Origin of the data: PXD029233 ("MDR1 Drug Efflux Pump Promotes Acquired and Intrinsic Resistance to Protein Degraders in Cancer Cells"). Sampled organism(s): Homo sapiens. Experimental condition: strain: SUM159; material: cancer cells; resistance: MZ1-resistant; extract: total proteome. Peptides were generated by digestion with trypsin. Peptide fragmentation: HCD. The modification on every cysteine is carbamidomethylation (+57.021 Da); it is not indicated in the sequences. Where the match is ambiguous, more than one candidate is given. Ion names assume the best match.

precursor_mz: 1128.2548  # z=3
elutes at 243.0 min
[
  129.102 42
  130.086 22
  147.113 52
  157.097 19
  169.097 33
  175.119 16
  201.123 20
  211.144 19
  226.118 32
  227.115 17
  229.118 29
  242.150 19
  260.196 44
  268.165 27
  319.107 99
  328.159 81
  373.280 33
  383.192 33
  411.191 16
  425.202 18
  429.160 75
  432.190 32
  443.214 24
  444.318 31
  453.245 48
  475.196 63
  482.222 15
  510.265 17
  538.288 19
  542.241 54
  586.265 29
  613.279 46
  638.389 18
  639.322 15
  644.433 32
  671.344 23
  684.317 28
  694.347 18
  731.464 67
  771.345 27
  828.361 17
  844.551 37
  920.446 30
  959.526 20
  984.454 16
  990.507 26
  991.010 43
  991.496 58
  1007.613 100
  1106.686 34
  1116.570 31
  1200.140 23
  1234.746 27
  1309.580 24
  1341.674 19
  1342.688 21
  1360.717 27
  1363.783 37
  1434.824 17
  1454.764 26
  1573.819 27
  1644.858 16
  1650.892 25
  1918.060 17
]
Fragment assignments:
147.113  y1
260.196  y2
373.280  y3
444.318  y4
644.433  y6
731.464  y7
844.551  y8
1007.613  y9
1106.686  y10
1234.746  y11
1363.783  y12
1434.824  y13
1650.892  y15
1918.060  y18
959.526  y18(2+)
1200.140  y23(2+)
1454.764  y29(2+)
157.097  b1
328.159  b4
475.196  b5
984.454  b11
130.086  y1-NH3
129.102  a1
169.097  AP internal
201.123  IS internal
268.165  PGL internal
319.107  GGGM(ox) internal
383.192  PAVD internal
453.245  PGLGQ internal
482.222  PPTDA internal
510.265  PGLGQG internal
Best hit: (carb)-LGGGM(ox)PGLGQGPPTDAPAVDTAEQVYISSLALLK
Posterior probability: 0.75
Precursor neutral mass: 3381.743 Da